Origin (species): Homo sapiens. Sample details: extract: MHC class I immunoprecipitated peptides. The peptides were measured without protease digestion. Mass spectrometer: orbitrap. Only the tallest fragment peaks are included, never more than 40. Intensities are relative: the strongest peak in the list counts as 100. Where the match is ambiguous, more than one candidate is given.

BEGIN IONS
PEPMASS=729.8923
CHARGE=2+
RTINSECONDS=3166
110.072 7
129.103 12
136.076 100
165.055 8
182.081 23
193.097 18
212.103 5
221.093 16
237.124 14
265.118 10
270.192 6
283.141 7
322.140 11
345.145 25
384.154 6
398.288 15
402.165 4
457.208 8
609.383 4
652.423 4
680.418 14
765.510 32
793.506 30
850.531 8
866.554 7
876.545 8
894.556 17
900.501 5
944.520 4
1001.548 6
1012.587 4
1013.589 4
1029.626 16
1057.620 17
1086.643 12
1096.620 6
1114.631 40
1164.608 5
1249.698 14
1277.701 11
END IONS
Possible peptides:
1. RIKPNAITYGYY (confident, 99%)
Modified residues: none | Elemental formula: C69H103N17O18 | Mass error: +2.3 ppm | Matched intensity: 87% | Bond coverage: 9 of 11 | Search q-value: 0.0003 | Source protein: DENN domain-containing protein 4C (DENND4C, Q5VZ89) | Position in protein: 850-861 | Protein's organism: Homo sapiens | Order not shown by the fragments: R1-I2, P4-N5
Annotated peaks:
- 136.076: immonium Y
- 1114.631: b10
- 765.510: a7
- 793.506: b7
- 345.145: y2
- 182.081: y1
- 193.097: int YG-CO
- 1057.620: b9
- 894.556: b8
- 1029.626: a9
- 221.093: int YG
- 398.288: b3
- 237.124: int TY-CO
- 680.418: b6
- 1249.698: a11
- 1086.643: a10
- 1277.701: b11
- 322.140: int TYG
- 265.118: int TY
- 876.545: b8-H2O
- 866.554: a8
- 283.141: int PNA
- 384.154: y3-H2O
- 1096.620: b10-H2O
- 270.192: b2
- 212.103: int PN
- 402.165: y3
- 652.423: a6
- 609.383: b5